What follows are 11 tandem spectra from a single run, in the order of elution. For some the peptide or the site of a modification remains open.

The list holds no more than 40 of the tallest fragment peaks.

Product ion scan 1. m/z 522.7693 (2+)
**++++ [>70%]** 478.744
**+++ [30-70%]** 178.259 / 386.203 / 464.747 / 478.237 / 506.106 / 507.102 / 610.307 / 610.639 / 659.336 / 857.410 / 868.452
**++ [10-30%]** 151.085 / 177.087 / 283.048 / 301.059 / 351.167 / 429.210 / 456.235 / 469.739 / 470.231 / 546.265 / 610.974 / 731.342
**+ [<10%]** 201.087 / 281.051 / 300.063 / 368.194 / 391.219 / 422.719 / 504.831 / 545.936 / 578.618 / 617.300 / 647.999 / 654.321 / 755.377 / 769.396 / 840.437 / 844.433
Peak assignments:
659.336	y7
868.452	b8
386.203	b3
177.087	y2
654.321	b6
368.194	b3-H2O
391.219	y4
Peptide call: KEQPGNTISA
Match probability: 95%
Runners-up: none in contention
Molecular formula: C43H73N13O17
Precursor error: -0.7 ppm
Bond coverage: 3 of 9
Protein match: Reticulon-4 (RTN4, Q9NQC3)
Taxon: Homo sapiens

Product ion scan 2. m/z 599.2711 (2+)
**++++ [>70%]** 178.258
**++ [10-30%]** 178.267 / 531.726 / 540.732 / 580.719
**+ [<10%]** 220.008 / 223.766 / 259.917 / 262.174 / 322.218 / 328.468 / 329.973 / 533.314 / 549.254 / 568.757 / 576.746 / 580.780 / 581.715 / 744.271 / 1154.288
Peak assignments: -
Peptide call: unassigned

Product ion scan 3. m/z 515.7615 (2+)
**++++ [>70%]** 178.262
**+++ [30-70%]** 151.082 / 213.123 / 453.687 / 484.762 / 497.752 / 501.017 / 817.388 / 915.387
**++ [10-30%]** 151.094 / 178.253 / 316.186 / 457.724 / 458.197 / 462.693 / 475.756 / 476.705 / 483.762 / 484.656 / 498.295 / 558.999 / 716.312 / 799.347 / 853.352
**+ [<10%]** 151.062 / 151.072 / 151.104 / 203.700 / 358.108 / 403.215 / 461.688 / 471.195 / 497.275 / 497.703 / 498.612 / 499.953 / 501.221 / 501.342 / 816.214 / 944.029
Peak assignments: -
Peptide call: no peptide assigned

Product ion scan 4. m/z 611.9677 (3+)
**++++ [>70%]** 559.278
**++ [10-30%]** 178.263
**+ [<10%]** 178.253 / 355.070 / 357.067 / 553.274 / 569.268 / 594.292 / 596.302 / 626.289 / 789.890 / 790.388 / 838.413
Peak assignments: -
Peptide call: no reliable match

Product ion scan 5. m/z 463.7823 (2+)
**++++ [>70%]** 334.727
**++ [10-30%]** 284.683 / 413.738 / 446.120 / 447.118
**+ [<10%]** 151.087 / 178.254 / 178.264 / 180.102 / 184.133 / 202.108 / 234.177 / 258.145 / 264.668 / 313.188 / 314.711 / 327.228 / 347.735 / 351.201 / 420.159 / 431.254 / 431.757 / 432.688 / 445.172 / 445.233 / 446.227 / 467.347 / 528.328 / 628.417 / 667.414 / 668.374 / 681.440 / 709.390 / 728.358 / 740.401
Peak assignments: -
Peptide call: not identified

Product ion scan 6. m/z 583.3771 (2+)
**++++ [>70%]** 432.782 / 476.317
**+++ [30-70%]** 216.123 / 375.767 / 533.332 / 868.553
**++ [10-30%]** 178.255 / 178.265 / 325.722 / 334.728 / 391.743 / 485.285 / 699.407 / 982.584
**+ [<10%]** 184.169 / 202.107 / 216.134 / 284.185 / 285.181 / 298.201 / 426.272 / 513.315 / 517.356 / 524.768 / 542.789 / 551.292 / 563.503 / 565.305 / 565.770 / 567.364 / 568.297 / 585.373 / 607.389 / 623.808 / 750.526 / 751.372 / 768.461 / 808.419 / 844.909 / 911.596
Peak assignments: -
Peptide call: unknown

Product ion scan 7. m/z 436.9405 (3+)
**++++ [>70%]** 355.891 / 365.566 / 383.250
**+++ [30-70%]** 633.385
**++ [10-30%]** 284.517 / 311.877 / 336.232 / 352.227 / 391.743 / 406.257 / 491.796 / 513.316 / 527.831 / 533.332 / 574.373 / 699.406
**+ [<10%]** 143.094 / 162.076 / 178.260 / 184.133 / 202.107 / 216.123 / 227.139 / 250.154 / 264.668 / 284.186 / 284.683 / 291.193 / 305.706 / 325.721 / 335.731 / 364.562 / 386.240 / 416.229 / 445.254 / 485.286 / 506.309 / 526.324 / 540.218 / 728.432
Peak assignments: -
Peptide call: unknown

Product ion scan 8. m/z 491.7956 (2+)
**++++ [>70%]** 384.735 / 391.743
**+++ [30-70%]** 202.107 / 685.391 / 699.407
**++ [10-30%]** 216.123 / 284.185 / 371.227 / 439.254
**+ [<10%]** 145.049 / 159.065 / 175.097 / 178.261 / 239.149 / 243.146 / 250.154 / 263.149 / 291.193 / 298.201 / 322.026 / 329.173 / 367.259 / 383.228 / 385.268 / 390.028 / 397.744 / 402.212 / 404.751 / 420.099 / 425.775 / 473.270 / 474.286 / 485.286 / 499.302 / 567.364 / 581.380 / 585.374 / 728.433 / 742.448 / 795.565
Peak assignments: -
Peptide call: no confident match

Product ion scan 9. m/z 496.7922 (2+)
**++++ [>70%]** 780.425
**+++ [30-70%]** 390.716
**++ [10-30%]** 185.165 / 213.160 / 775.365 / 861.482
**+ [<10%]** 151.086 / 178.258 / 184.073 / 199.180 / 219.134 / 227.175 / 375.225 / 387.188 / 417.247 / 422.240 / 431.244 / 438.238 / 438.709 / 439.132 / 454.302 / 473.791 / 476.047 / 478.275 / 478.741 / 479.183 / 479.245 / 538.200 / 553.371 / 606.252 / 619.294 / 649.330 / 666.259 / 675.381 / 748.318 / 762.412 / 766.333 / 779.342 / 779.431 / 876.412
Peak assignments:
780.425	y7
390.716	y7++
213.160	b2
185.165	a2
861.482	b8
431.244	b8++
762.412	b7
422.240	b8-H2O++
649.330	int PEHVSV
675.381	b6
Peptide call: VLPEHVSVL
Match probability: 85%
Runners-up: none in contention
Molecular formula: C46H77N11O13
Precursor error: -0.4 ppm
Bond coverage: 4 of 8
Protein match: EPM2A-interacting protein 1 (EPM2AIP1, Q7L775)
Taxon: Homo sapiens

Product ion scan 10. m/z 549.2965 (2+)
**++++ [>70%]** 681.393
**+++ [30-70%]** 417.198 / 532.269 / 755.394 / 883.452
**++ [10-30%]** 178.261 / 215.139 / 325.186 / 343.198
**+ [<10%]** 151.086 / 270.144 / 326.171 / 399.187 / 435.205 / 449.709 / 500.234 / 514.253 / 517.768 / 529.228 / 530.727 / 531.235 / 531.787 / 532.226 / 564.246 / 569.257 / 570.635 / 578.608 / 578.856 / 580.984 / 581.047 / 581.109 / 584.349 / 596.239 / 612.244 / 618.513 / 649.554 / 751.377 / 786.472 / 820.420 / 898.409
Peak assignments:
681.393	y6
417.198	b4
755.394	b7
883.452	b8
343.198	y3
215.139	y2
325.186	y3-H2O
326.171	y3-NH3
399.187	b4-H2O
270.144	b3-H2O
514.253	b5
Peptide call: SSLEPQIQPV
Match probability: 90%
Runners-up: none in contention
Molecular formula: C48H80N12O17
Precursor error: +1.8 ppm
Bond coverage: 4 of 9
Protein match: RNA-binding protein 34 (RBM34, P42696)
Taxon: Homo sapiens

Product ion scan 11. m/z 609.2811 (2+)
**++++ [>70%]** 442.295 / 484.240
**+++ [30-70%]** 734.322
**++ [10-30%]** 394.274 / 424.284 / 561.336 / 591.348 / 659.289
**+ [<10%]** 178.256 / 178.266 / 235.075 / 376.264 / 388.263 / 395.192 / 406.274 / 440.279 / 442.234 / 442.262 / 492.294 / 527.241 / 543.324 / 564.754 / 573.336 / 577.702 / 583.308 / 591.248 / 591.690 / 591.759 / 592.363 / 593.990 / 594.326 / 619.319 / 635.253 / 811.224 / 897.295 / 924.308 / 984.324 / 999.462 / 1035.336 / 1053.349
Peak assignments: -
Peptide call: no peptide assigned

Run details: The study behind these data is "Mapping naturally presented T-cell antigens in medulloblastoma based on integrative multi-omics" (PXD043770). This sample is of Homo sapiens origin. The sample: material: brain tumor tissue; clinical group: medulloblastoma; extract: HLA class I immunoprecipitation (W6/32). No protease was used to prepare these peptides. The fragmentation method was CID, and the measurements were made on Orbitrap Fusion Lumos.